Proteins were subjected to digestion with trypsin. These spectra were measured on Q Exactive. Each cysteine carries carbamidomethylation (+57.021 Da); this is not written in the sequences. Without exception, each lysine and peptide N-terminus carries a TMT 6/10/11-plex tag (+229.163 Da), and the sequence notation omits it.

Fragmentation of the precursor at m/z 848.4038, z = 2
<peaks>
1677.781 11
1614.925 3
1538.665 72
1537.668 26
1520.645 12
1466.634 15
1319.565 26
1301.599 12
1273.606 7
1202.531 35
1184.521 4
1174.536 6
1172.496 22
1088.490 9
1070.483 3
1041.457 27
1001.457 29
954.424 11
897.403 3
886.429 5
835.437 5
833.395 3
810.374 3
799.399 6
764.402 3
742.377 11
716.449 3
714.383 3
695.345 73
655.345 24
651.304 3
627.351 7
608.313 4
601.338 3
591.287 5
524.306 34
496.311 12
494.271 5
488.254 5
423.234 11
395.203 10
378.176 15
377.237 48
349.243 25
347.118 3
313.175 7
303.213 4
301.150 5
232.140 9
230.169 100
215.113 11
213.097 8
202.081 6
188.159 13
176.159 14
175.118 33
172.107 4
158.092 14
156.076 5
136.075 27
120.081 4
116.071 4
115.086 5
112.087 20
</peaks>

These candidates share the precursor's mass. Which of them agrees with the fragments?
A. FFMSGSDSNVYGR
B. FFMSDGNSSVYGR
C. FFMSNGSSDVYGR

A = FFMSGSDSNVYGR.

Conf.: very strong
Interpreted peaks: {"y1": 175.12, "y2": 232.14, "y3": 395.20, "y4": 494.27, "y5": 608.31, "y6": 695.35, "y7": 810.37, "y8": 897.40, "y9": 954.42, "y10": 1041.46, "y11": 1172.50, "y12": 1319.57, "b1": 377.24, "b2": 524.31, "b3": 655.35, "b4": 742.38, "b5": 799.40, "b6": 886.43, "b7": 1001.46, "b8": 1088.49, "b9": 1202.53, "b10": 1301.60, "y1-NH3": 158.09, "y2-NH3": 215.11, "y3-NH3": 378.18, "y5-NH3": 591.29, "b8-H2O": 1070.48, "b9-H2O": 1184.52, "a1": 349.24, "a2": 496.31, "a3": 627.35, "a4": 714.38, "a9": 1174.54, "a10": 1273.61, "internal-SN": 202.08, "internal-SNV": 301.15, "internal-SGSD": 347.12, "imm. R-NH3": 112.09, "imm. F": 120.08, "imm. Y": 136.08, "cleaved tag": 230.17}